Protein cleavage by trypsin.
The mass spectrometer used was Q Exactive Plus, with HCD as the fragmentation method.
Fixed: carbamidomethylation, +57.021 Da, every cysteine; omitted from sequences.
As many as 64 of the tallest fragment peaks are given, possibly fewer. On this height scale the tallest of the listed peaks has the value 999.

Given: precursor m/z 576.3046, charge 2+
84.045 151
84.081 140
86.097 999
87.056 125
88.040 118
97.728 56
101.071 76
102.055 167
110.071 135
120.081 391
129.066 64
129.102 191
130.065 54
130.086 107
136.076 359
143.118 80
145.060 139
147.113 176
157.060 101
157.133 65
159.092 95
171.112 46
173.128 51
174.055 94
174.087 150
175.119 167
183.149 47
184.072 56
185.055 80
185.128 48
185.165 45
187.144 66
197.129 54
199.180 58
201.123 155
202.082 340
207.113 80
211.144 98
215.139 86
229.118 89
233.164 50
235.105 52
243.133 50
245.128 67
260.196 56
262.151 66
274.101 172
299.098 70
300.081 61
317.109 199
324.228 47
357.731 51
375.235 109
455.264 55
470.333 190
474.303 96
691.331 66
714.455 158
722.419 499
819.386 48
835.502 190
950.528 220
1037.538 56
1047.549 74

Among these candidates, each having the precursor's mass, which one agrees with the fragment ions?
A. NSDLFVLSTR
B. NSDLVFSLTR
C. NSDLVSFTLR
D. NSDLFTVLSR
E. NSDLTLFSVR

NSDLFTVLSR, labeled D. Match counts for b and y ions: 6 for A, 6 for B, 6 for C, 9 for D and 6 for E.

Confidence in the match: firm
Peak labels:
mz,ion
86.10,imm. L/I
722.42,y6+
120.08,imm. F
202.08,b2+
950.53,y8+
317.11,b3+
835.50,y7+
175.12,y1+
201.12,int TV
174.09,a2+
87.06,a1+
88.04,imm. D
375.24,y3+
474.30,y4+
229.12,int DL
185.06,b2-NH3+
299.10,b3-H2O+
245.13,y2-NH3+
262.15,y2+
300.08,b3-NH3+
184.07,b2-H2O+
173.13,int TV-CO